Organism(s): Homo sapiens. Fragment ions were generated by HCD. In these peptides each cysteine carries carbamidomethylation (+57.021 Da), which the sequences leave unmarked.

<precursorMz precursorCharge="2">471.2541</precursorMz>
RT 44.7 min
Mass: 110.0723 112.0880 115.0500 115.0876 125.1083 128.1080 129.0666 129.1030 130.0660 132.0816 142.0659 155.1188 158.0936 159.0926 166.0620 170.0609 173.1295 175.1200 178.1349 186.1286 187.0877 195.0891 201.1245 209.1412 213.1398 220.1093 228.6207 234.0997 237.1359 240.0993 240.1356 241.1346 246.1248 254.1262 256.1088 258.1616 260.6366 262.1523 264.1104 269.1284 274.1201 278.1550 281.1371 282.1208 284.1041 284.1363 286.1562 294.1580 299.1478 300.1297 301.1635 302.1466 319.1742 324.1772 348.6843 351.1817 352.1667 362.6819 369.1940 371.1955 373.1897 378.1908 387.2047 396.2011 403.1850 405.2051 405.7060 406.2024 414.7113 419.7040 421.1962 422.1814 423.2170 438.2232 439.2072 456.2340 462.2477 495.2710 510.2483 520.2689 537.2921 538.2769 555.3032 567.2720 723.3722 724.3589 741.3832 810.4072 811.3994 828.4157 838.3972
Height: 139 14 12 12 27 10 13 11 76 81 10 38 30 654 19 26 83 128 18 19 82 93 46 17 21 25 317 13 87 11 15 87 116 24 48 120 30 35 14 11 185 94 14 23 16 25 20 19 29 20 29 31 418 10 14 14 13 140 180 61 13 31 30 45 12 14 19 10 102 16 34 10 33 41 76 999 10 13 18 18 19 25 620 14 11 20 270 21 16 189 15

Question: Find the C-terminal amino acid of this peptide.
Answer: That is arginine (R).

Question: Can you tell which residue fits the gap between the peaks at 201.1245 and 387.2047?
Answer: That is a gap of 186.0802, so it matches tryptophan (W) (residue mass 186.0793).

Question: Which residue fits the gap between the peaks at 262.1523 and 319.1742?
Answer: The peaks are 57.0219 apart, matching glycine (G) with residue mass 57.0215.

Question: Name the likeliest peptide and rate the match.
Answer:
- LSWVHGSR, 99%

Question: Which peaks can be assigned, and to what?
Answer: 110.0723 (immonium H) | 112.0880 (immonium R-NH3) | 158.0936 (y1-NH3) | 159.0926 (immonium W) | 173.1295 (a2) | 175.1200 (y1) | 195.0891 (int(HG)) | 201.1245 (b2) | 209.1412 (int(VH-CO)) | 220.1093 (y4-NH3(2+)) | 228.6207 (y4(2+)) | 237.1359 (int(VH)) | 246.1248 (int(SW-CO)) | 256.1088 (int(SW-H2O)) | 258.1616 (int(WV-CO)) | 262.1523 (y2) | 264.1104 (int(HGS-H2O)) | 274.1201 (int(SW)) | 278.1550 (y5(2+)) | 282.1208 (int(HGS)) | 286.1562 (int(WV)) | 294.1580 (int(VHG)) | 301.1635 (y3-H2O) | 302.1466 (y3-NH3) | 319.1742 (y3) | 362.6819 (y6-NH3(2+)) | 369.1940 (b3-H2O) | 371.1955 (y6(2+)) | 373.1897 (int(SWV)) | 387.2047 (b3) | 405.7060 (y7-H2O(2+)) | 406.2024 (y7-NH3(2+)) | 414.7113 (y7(2+)) | 423.2170 (int(WVH)) | 438.2232 (y4-H2O) | 439.2072 (y4-NH3) | 456.2340 (y4) | 462.2477 (prec-H2O(2+)) | 510.2483 (int(SWVH)) | 537.2921 (y5-H2O) | 538.2769 (y5-NH3) | 555.3032 (y5) | 723.3722 (y6-H2O) | 724.3589 (y6-NH3) | 741.3832 (y6) | 810.4072 (y7-H2O) | 828.4157 (y7)